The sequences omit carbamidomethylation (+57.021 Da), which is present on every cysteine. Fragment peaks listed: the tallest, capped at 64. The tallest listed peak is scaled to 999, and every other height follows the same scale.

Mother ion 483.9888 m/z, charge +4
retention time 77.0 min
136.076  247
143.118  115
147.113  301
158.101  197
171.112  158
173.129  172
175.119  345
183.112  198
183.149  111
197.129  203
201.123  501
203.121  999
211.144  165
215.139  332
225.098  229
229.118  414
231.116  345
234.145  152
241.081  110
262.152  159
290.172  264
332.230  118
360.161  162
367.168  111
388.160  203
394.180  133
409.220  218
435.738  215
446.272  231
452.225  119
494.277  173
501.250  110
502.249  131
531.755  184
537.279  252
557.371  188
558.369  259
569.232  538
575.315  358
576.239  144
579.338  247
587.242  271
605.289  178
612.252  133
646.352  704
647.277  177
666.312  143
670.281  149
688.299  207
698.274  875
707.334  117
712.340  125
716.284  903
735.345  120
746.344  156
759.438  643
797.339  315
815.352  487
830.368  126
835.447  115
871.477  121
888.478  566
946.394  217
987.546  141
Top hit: EERGDEVMVELAENGKK
Assignment confidence: very high, 99%
PTMs: none
Theoretical neutral mass: 1931.9259 Da
Precursor mass error: +0.1 ppm
Share of listed intensity explained: 57%
Bonds covered: 11 of 16
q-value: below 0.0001
Protein: Myosin-10 (Myh10, Q61879)
Species: Mus musculus
Precursor neutral mass: 1931.926 Da
Order taken from the database: E1-D5, G15-K16
Fragment annotation: y1 (147.113) | EV-CO internal (201.123) | VM-CO internal (203.121) | EV internal (229.118) | VM internal (231.116) | b2-H2O (241.081) | y3 (332.230) | EVM internal (360.161) | y8-H2O++ (435.738) | y4 (446.272) | y9++ (494.277) | b5-H2O (569.232) | y5 (575.315) | b5 (587.242) | y6 (646.352) | b6-H2O (698.274) | b6 (716.284) | y7 (759.438) | b7-H2O (797.339) | b7 (815.352) | y8 (888.478) | b8 (946.394) | y9 (987.546)

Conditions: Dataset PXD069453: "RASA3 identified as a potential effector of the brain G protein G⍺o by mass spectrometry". This sample is of Mus musculus origin. Proteins were digested with trypsin. The peptides were measured on Q Exactive Plus.